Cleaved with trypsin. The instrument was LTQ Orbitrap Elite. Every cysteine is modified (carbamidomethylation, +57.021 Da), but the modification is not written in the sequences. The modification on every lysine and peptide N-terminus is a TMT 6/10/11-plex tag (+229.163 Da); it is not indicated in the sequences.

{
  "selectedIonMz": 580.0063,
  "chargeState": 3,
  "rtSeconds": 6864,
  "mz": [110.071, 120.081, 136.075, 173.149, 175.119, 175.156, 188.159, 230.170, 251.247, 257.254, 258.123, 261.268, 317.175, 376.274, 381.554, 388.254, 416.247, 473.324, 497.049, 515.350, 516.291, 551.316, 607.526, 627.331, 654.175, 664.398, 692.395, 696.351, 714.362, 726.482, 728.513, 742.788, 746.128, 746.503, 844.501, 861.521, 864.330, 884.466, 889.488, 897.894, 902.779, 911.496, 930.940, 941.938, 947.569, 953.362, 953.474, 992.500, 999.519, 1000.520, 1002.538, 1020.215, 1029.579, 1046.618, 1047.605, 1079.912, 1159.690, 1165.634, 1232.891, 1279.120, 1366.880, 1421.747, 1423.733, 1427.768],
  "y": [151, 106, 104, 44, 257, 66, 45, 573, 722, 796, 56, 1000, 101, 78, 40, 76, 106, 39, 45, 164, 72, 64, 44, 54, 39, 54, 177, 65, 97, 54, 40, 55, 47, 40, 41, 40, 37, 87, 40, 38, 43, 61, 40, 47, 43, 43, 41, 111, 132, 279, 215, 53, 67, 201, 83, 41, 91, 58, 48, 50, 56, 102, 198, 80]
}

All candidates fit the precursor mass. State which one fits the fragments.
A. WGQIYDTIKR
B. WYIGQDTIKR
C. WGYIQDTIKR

Option B. Counting the matched b and y ions gives 5 for A, 8 for B and 5 for C.

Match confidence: firm
Fragment matches: {"230.170": "cleaved tag", "175.119": "y1", "1046.618": "y7", "692.395": "b3", "515.350": "y2-NH3", "992.500": "b6", "416.247": "b1", "136.075": "immonium Y", "1159.690": "y8", "388.254": "a1", "1029.579": "y7-NH3", "551.316": "a2", "664.398": "a3", "844.501": "y5-NH3", "746.503": "y4", "861.521": "y5"}